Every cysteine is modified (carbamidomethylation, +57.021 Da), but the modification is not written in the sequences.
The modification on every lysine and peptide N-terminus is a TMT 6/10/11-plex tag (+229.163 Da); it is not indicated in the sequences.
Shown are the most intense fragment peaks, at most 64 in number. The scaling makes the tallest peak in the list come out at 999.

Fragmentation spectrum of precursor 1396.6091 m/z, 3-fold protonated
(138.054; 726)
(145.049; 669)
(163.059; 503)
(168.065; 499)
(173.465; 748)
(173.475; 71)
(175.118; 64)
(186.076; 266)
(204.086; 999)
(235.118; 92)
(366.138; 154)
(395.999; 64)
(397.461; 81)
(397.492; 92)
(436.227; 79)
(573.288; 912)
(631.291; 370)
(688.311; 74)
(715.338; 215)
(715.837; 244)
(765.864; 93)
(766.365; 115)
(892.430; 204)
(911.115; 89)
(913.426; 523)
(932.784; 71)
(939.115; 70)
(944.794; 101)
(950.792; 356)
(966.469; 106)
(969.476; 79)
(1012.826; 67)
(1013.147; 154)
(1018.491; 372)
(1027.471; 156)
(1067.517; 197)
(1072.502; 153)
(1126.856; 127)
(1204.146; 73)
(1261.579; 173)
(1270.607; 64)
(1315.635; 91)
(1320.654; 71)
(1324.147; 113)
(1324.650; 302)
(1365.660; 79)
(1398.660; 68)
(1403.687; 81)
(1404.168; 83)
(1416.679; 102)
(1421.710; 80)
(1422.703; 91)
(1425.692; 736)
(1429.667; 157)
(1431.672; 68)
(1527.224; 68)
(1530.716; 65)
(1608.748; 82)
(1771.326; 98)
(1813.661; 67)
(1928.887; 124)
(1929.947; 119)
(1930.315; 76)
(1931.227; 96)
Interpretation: GN[+1540.5285]FTNTPGVTPAPHNPQDHFNR
Conf.: probable, 90%
Calculated monoisotopic mass: 4186.8175 Da
Precursor error: -2.9 ppm
Intensity explained: 63%
Cleavages seen: 10 of 21
Protein: Uncharacterized protein (CTHT_0064040, G0SEK2)
Neutral mass: 4186.805 Da
Stretches of unproven order: G1-T6, P7-V9, P11-A12, P13-H14, P16-Q17, F20-N21
Ion assignments: 175.118 (y(1)); 436.227 (y(3)); 573.288 (y(4)); 688.311 (y(5)); 913.426 (y(7)); 1027.471 (y(8)); 1261.579 (y(10)); 631.291 (y(10)++); 1429.667 (y(12)); 715.338 (y(12)++); 1530.716 (y(13)); 765.864 (y(13)++); 892.430 (y(16)++); 138.054 (HexNAc fragment oxonium); 168.065 (HexNAc-2H2O oxonium); 186.076 (HexNAc-H2O oxonium); 204.086 (HexNAc oxonium); 366.138 (HexHexNAc oxonium); 950.792 (Y1+++); 1018.491 (Y2+++); 1072.502 (Y3+++); 1324.147 (Y0++); 1425.692 (Y1++); 1527.224 (Y2++); 235.118 (int PH); 715.837 (y(12)++ isotope); 766.365 (y(13)++ isotope); 1324.650 (Y0++ isotope)

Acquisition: Taxonomy: Thermochaetoides thermophila. Conditions of this sample: strain: CGMCC 3.17990; material: mycelium; medium: CCM medium; time: 3 days growth; temperature: 30, 50 and 55 °C mixed in one TMT set; fraction: 5. Protein digestion was performed with trypsin. MS/MS on Q Exactive Plus, fragmentation by HCD.